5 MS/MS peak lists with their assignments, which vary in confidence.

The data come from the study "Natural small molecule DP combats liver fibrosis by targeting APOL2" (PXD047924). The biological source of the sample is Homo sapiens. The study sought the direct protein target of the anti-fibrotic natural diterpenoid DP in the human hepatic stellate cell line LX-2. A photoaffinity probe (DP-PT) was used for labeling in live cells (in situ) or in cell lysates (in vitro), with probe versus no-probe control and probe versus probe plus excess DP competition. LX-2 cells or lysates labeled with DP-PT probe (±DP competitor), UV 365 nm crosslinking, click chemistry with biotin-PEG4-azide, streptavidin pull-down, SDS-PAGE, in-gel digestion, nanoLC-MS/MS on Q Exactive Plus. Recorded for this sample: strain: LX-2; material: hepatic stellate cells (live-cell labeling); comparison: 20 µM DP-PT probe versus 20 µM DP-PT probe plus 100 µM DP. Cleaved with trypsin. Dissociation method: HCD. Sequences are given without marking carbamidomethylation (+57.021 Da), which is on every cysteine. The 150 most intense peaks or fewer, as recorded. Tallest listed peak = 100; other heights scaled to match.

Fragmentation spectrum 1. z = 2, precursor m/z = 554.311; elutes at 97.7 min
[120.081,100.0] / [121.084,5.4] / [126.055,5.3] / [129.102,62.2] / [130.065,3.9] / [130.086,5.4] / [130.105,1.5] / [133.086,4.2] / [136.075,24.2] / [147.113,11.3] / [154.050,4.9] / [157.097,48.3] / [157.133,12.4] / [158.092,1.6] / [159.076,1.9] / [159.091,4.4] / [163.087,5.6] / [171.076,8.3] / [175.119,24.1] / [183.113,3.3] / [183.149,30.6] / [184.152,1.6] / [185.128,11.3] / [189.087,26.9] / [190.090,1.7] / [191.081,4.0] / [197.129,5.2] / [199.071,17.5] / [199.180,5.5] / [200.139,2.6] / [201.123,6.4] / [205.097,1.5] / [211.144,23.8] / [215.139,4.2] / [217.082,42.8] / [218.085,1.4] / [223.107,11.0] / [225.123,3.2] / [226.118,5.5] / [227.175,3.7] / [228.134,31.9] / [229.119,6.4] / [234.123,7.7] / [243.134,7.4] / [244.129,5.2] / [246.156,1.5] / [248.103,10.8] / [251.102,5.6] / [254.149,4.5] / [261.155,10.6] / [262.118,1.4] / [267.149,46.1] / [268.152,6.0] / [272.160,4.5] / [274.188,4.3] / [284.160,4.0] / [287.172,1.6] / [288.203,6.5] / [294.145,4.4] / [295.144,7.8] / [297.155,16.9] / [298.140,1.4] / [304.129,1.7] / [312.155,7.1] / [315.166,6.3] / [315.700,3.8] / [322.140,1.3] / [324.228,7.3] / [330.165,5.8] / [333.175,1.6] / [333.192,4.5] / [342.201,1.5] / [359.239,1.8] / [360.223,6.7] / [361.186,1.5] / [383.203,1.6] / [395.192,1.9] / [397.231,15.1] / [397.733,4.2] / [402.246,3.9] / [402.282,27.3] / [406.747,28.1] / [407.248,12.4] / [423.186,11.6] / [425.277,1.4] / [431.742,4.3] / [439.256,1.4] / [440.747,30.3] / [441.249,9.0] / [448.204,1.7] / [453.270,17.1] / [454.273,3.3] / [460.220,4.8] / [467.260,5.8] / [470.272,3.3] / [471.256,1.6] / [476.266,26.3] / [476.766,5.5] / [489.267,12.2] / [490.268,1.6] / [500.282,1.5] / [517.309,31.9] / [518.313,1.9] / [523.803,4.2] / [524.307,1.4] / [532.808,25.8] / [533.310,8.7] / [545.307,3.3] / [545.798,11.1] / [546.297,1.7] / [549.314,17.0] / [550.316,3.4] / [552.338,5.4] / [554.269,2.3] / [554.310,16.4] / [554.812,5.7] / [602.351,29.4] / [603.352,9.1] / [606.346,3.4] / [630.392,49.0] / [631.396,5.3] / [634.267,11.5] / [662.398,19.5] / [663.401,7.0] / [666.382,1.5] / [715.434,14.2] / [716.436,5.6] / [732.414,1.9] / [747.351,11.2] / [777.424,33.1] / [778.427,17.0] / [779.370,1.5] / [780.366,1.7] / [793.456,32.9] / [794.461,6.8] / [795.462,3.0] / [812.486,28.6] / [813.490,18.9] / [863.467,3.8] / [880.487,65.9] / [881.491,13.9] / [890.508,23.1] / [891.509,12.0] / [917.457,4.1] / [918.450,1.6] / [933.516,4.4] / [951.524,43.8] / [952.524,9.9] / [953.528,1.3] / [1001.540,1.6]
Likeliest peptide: [Carbamyl]-LASYLDKVR
Conf.: 0.85
Runners-up: anything else 0.15
Modified residues: carbamylation on the N-terminus; Calculated mass: 1106.6084 Da; Measured neutral mass: 1106.607 Da
Labelled peaks: 129.102: a1, 130.105: a1+i, 136.075: Imm-Y, 157.097: b1, 158.092: y1-NH3, 159.076: internal-AS, 175.119: y1, 200.139: a2, 201.123: internal-LD-CO, 223.107: internal-SY-CO, 228.134: b2, 229.119: internal-LD, 244.129: internal-DK, 251.102: internal-SY, 274.188: y2, 287.172: a3, 297.155: b3-H2O, 304.129: internal-ASY-H2O, 315.166: b3, 315.700: y5²⁺, 322.140: internal-ASY, 397.231: y6²⁺, 397.733: y6²⁺+i, 402.282: y3, 431.742: y7-H2O²⁺, 440.747: y7²⁺, 441.249: y7²⁺+i, 460.220: b4-H2O, 476.266: y8²⁺, 476.766: y8²⁺+i, 500.282: y4-NH3, 517.309: y4, 518.313: y4+i, 545.307: parent-H2O²⁺, 545.798: parent-NH3²⁺, 546.297: parent-NH3²⁺+i, 554.310: parent²⁺, 554.812: parent²⁺+i, 630.392: y5, 631.396: y5+i, 793.456: y6, 794.461: y6+i, 795.462: y6+2i, 863.467: y7-NH3, 880.487: y7, 881.491: y7+i, 951.524: y8, 952.524: y8+i, 953.528: y8+2i

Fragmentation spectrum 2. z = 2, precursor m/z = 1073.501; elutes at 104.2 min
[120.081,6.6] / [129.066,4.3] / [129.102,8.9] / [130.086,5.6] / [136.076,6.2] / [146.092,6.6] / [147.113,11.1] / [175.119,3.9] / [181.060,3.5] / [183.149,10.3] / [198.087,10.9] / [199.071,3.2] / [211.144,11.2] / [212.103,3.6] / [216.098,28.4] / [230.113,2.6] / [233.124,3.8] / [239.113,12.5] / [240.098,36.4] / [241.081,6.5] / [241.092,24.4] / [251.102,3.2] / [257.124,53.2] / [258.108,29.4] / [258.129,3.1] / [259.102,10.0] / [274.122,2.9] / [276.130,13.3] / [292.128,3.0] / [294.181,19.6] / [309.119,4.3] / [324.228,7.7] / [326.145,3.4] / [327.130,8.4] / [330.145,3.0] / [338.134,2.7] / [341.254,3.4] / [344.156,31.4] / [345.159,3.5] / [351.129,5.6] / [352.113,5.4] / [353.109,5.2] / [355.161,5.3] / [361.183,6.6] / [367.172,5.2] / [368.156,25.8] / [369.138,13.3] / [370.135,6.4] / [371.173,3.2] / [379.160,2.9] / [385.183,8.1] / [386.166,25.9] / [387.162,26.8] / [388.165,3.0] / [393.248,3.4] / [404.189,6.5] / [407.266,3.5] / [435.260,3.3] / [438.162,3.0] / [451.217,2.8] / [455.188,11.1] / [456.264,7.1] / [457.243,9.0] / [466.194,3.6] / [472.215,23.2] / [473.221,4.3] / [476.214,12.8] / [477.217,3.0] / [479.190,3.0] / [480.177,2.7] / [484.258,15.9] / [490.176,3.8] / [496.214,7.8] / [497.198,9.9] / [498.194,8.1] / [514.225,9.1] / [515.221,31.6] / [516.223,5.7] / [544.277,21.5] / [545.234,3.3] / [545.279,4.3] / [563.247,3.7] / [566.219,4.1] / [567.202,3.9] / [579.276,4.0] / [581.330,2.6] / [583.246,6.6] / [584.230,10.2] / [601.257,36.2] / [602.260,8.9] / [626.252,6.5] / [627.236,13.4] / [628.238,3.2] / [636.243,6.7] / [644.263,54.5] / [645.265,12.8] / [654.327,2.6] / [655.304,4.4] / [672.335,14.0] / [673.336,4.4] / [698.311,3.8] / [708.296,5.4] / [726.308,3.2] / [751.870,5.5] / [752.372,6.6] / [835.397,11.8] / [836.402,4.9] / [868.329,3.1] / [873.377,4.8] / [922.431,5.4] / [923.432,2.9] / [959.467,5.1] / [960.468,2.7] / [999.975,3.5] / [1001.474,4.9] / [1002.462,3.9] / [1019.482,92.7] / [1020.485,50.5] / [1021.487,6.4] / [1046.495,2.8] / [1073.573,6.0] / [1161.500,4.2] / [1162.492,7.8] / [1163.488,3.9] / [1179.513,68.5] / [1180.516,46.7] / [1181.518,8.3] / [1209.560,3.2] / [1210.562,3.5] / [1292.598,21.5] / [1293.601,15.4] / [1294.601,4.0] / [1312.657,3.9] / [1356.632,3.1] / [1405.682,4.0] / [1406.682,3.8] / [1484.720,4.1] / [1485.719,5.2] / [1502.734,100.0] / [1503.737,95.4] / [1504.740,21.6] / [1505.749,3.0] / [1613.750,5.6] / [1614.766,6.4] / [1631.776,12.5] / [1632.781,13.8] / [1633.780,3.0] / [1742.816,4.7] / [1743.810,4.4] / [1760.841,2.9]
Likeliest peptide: [Carbamyl]-SQQQEPLLCPSYQSYFK
Conf.: 0.75
Runners-up: anything else 0.25
Measured neutral mass: 2144.987 Da
Labelled peaks: 120.081: Imm-F, 129.102: y1-H2O, 130.086: y1-NH3, 136.076: Imm-Y, 147.113: y1, 183.149: internal-PL-CO, 198.087: internal-QS-H2O, 211.144: internal-PL, 216.098: internal-QS, 230.113: internal-QE-CO, 240.098: internal-QE-H2O, 241.092: b2-H2O, 251.102: internal-SY, 257.124: internal-QQ, 258.108: internal-QE, 258.129: internal-QQ+i, 259.102: b2, 274.122: internal-LC, 292.128: internal-YQ, 294.181: y2, 324.228: internal-PLL, 355.161: internal-QEP, 368.156: internal-QQE-H2O, 370.135: b3-NH3, 371.173: internal-LCP, 379.160: internal-SYQ, 385.183: internal-QQQ, 386.166: internal-QQE, 387.162: b3, 388.165: b3+i, 457.243: y3, 466.194: internal-SYQS, 476.214: internal-PSYQ, 477.217: internal-PSYQ+i, 484.258: internal-PLLC, 498.194: b4-NH3, 514.225: internal-QQQE, 515.221: b4, 516.223: b4+i, 544.277: y4, 545.279: y4+i, 563.247: internal-PSYQS, 626.252: b5-H2O, 627.236: b5-NH3, 628.238: b5-NH3+i, 644.263: b5, 645.265: b5+i, 654.327: y5-H2O, 655.304: y5-NH3, 672.335: y5, 673.336: y5+i, 726.308: internal-PSYQSY, 751.870: y12²⁺, 752.372: y12²⁺+i, 835.397: y6, 836.402: y6+i, 922.431: y7, 923.432: y7+i, 999.975: y16-NH3²⁺, 1001.474: y8-H2O, 1002.462: y8-NH3, 1019.482: y8, 1020.485: y8+i, 1021.487: y8+2i, 1161.500: y9-H2O, 1162.492: y9-NH3, 1163.488: y9-NH3+i, 1179.513: y9, 1180.516: y9+i, 1181.518: y9+2i, 1292.598: y10, 1293.601: y10+i, 1294.601: y10+2i, 1405.682: y11, 1406.682: y11+i, 1484.720: y12-H2O, 1485.719: y12-NH3, 1502.734: y12, 1503.737: y12+i, 1504.740: y12+2i, 1505.749: y12+3i, 1631.776: y13, 1632.781: y13+i, 1633.780: y13+2i, 1742.816: y14-NH3, 1743.810: y14-NH3+i

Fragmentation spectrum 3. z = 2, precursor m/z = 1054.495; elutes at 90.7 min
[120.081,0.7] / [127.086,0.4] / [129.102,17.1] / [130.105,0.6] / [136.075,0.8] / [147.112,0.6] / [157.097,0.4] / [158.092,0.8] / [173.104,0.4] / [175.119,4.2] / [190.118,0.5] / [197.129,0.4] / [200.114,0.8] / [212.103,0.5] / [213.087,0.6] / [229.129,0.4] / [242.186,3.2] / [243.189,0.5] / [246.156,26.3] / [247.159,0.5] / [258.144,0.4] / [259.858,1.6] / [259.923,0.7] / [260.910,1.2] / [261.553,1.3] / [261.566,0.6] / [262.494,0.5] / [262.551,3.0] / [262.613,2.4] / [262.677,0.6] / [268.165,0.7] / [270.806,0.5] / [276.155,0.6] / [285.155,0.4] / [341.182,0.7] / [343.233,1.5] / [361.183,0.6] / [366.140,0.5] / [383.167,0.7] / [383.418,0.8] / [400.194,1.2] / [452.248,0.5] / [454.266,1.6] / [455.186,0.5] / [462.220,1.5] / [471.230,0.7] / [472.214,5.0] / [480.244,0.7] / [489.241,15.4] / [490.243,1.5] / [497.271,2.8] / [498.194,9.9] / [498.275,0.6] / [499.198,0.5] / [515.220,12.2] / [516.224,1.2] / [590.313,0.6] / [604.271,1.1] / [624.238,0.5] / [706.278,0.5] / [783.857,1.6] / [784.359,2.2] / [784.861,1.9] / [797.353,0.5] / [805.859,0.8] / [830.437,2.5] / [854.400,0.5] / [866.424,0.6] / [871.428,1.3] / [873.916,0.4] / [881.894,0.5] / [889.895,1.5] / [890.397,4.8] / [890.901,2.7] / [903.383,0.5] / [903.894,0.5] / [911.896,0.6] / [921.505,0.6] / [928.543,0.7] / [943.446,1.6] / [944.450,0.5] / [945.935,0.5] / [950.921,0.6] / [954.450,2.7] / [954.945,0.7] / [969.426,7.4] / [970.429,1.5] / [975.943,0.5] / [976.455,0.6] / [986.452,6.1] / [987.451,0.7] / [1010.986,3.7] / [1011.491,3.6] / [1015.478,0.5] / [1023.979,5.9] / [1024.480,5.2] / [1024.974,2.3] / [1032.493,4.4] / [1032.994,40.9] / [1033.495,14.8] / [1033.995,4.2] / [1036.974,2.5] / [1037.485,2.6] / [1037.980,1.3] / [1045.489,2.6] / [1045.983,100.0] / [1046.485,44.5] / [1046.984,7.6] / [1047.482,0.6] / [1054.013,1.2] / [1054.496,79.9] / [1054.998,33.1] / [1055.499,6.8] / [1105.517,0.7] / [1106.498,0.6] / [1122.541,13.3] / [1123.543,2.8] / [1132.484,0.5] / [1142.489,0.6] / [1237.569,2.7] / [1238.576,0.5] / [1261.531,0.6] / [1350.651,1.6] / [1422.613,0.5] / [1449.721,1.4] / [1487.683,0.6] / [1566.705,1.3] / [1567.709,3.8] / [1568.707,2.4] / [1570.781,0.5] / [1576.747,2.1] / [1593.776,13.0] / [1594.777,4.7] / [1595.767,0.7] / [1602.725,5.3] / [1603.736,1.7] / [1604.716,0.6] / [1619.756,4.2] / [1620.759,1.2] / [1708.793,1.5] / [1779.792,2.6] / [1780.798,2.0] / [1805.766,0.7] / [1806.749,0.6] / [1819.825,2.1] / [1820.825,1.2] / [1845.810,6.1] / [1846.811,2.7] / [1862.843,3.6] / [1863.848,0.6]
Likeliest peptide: [Carbamyl]-RAEDGSVIDYELIDQDAR
Conf.: 0.85
Runners-up: anything else 0.15
Modified residues: carbamylation on the N-terminus; Calculated mass: 2106.9818 Da; From protein: Annexin A2 (ANXA2, P07355); Location: 179-196; Measured neutral mass: 2106.975 Da
Labelled peaks: 136.075: Imm-Y, 158.092: y1-NH3, 175.119: y1, 200.114: b1, 229.129: y2-NH3, 246.156: y2, 247.159: y2+i, 361.183: y3, 383.167: b3-NH3, 400.194: b3, 471.230: y4-H2O, 472.214: y4-NH3, 489.241: y4, 490.243: y4+i, 498.194: b4-NH3, 499.198: b4-NH3+i, 515.220: b4, 516.224: b4+i, 604.271: y5, 830.437: y7, 854.400: b8-NH3, 871.428: b8, 945.935: y17-H2O²⁺, 969.426: b9-NH3, 970.429: b9-NH3+i, 986.452: b9, 987.451: b9+i, 1045.489: parent-H2O²⁺, 1045.983: parent-NH3²⁺, 1046.485: parent-NH3²⁺+i, 1046.984: parent-NH3²⁺+2i, 1047.482: parent-NH3²⁺+3i, 1054.496: parent²⁺, 1054.998: parent²⁺+i, 1055.499: parent²⁺+2i, 1105.517: y9-NH3, 1122.541: y9, 1123.543: y9+i, 1132.484: b10-NH3, 1237.569: y10, 1238.576: y10+i, 1261.531: b11-NH3, 1350.651: y11, 1449.721: y12, 1576.747: y14-NH3, 1593.776: y14, 1594.777: y14+i, 1595.767: y14+2i, 1602.725: b14-NH3, 1603.736: b14-NH3+i, 1619.756: b14, 1620.759: b14+i, 1708.793: y15, 1819.825: y16-H2O, 1820.825: y16-H2O+i, 1845.810: b16-NH3, 1846.811: b16-NH3+i, 1862.843: b16, 1863.848: b16+i

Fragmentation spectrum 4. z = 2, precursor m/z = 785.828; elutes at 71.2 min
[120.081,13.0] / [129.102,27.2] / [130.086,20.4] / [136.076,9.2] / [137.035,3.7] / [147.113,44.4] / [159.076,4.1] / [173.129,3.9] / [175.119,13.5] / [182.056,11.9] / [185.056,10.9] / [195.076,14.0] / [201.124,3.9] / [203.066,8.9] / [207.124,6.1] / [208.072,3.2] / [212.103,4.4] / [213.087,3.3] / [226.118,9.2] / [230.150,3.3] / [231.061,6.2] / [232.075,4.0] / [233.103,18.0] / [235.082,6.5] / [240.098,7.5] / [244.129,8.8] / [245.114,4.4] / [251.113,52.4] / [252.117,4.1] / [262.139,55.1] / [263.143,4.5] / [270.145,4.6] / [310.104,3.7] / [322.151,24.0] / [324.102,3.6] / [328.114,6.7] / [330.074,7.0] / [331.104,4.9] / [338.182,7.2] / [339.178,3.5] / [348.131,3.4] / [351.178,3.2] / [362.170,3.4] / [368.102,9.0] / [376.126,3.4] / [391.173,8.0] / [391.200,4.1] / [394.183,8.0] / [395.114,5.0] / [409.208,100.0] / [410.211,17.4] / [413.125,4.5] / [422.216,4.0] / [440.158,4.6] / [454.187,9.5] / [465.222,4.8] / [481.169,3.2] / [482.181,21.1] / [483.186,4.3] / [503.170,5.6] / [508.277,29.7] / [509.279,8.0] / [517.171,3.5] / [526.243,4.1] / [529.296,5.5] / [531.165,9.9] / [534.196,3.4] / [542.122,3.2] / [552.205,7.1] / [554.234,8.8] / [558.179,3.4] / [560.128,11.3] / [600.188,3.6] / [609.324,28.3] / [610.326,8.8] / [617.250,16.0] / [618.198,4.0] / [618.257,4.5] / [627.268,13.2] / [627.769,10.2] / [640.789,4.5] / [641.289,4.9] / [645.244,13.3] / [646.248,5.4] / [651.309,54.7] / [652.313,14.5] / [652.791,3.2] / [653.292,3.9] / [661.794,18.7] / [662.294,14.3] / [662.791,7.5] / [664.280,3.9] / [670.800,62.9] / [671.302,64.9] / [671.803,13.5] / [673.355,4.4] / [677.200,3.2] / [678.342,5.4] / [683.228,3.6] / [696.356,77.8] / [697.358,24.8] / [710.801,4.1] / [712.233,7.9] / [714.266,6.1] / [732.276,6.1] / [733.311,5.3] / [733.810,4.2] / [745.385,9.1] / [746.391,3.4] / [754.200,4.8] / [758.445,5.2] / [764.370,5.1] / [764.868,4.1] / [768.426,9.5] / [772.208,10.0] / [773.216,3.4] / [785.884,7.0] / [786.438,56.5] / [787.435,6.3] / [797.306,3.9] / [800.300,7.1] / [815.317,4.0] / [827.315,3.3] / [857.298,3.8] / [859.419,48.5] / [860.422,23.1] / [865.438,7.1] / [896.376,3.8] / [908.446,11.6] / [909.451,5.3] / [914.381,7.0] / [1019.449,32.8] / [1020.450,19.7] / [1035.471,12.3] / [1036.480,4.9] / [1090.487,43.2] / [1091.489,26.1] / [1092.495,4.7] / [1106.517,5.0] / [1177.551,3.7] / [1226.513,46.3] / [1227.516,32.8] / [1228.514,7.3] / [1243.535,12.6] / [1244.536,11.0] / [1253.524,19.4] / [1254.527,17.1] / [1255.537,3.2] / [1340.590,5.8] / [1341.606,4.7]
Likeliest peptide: DDPH[Oxidation]ACYSTVFDK
Conf.: 0.90
Runners-up: none close
Modified residues: oxidation on H4; Calculated mass: 1569.6406 Da; From protein: Albumin (ALB, P02769); Location: 387-399; Measured neutral mass: 1569.641 Da
Labelled peaks: 120.081: Imm-F, 129.102: y1-H2O, 130.086: y1-NH3, 136.076: Imm-Y, 147.113: y1, 173.129: internal-TV-CO, 201.124: internal-TV, 203.066: a2, 213.087: internal-DP, 231.061: b2, 232.075: internal-AC, 244.129: y2-H2O, 245.114: y2-NH3, 251.113: internal-PH[Oxidation], 252.117: internal-PH[Oxidation]+i, 262.139: y2, 263.143: y2+i, 310.104: b3-H2O, 322.151: internal-PH[Oxidation]A, 324.102: internal-CY, 328.114: b3, 362.170: internal-VFD, 391.200: y3-H2O, 409.208: y3, 410.211: y3+i, 481.169: b4, 482.181: internal-PH[Oxidation]AC, 483.186: internal-PH[Oxidation]AC+i, 508.277: y4, 509.279: y4+i, 534.196: b5-H2O, 552.205: b5, 609.324: y5, 610.326: y5+i, 645.244: internal-PH[Oxidation]ACY, 646.248: internal-PH[Oxidation]ACY+i, 661.794: y11-H2O²⁺, 662.294: y11-H2O²⁺+i, 662.791: y11-H2O²⁺+2i, 670.800: y11²⁺, 671.302: y11²⁺+i, 671.803: y11²⁺+2i, 678.342: y6-H2O, 696.356: y6, 697.358: y6+i, 712.233: b6, 732.276: internal-PH[Oxidation]ACYS, 859.419: y7, 860.422: y7+i, 1019.449: y8, 1020.450: y8+i, 1090.487: y9, 1091.489: y9+i, 1092.495: y9+2i, 1226.513: y10-NH3, 1227.516: y10-NH3+i, 1228.514: y10-NH3+2i, 1243.535: y10, 1244.536: y10+i, 1340.590: y11

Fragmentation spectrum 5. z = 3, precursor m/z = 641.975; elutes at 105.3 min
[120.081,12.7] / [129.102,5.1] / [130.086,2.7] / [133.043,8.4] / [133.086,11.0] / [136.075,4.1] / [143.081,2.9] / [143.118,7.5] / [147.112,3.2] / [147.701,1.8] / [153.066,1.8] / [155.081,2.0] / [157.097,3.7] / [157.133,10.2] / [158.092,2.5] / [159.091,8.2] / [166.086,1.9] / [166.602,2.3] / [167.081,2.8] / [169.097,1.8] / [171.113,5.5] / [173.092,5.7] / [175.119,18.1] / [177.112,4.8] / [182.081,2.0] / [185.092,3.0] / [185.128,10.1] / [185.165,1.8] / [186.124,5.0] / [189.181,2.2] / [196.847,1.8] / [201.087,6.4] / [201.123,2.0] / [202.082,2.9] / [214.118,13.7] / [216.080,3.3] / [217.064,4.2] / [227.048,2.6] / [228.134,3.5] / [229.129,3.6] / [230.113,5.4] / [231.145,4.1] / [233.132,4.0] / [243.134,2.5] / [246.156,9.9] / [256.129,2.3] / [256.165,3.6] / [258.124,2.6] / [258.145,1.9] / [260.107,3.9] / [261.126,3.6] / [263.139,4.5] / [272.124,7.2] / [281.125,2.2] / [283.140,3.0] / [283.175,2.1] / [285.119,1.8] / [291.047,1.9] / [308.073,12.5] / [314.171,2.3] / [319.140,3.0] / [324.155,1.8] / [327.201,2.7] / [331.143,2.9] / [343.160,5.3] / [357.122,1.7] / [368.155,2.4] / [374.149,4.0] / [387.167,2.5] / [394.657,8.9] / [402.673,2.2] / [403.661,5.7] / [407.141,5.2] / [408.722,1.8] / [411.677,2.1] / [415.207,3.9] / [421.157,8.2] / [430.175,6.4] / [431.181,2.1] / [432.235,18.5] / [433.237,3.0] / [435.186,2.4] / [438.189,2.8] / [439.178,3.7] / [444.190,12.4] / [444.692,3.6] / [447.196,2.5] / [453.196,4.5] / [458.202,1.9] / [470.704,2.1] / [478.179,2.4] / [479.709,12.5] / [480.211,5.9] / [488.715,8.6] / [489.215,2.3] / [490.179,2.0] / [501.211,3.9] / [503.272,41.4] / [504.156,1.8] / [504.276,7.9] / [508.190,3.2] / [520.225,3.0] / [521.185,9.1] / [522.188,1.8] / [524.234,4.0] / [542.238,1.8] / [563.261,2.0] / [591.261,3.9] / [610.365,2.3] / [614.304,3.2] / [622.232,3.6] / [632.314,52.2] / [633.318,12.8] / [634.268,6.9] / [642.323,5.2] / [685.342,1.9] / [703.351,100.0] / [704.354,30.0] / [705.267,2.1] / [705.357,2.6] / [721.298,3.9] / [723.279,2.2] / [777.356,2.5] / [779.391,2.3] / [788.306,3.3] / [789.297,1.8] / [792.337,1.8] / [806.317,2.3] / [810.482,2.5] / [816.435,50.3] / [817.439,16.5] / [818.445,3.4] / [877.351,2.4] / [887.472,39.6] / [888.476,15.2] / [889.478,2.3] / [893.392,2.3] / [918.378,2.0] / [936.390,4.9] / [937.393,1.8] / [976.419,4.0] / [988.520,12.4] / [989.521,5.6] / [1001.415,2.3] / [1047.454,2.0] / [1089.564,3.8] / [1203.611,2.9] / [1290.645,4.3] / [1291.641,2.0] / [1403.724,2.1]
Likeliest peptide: [Carbamyl]-AVCM[Oxidation]LSNTTAIAEAWAR
Conf.: 0.80
Runners-up: anything else 0.20
Measured neutral mass: 1922.903 Da
Labelled peaks: 133.043: Imm-C(cam), 155.081: internal-TA-H2O, 157.133: internal-AI-CO, 158.092: y1-NH3, 159.091: Imm-W, 173.092: internal-TA, 175.119: y1, 185.128: internal-AI, 186.124: a2, 201.087: internal-AE, 201.123: internal-LS, 202.082: internal-SN, 214.118: b2, 229.129: y2-NH3, 233.132: internal-M[Oxidation]L-CO, 246.156: y2, 256.165: internal-AIA, 258.124: internal-AW, 260.107: internal-VC, 261.126: internal-M[Oxidation]L, 272.124: internal-AEA, 308.073: internal-CM[Oxidation], 314.171: internal-IAE, 374.149: b3, 387.167: internal-EAW, 407.141: internal-VCM[Oxidation], 408.722: y7²⁺, 415.207: y3-NH3, 421.157: internal-CM[Oxidation]L, 432.235: y3, 433.237: y3+i, 458.202: internal-AEAW, 503.272: y4, 504.276: y4+i, 508.190: internal-CM[Oxidation]LS, 520.225: internal-VCM[Oxidation]L, 521.185: b4, 522.188: b4+i, 614.304: y5-H2O, 632.314: y5, 633.318: y5+i, 634.268: b5, 685.342: y6-H2O, 703.351: y6, 704.354: y6+i, 705.357: y6+2i, 721.298: b6, 816.435: y7, 817.439: y7+i, 818.445: y7+2i, 887.472: y8, 888.476: y8+i, 889.478: y8+2i, 918.378: b8-H2O, 936.390: b8, 937.393: b8+i, 988.520: y9, 989.521: y9+i, 1089.564: y10, 1203.611: y11, 1290.645: y12, 1291.641: y12+i, 1403.724: y13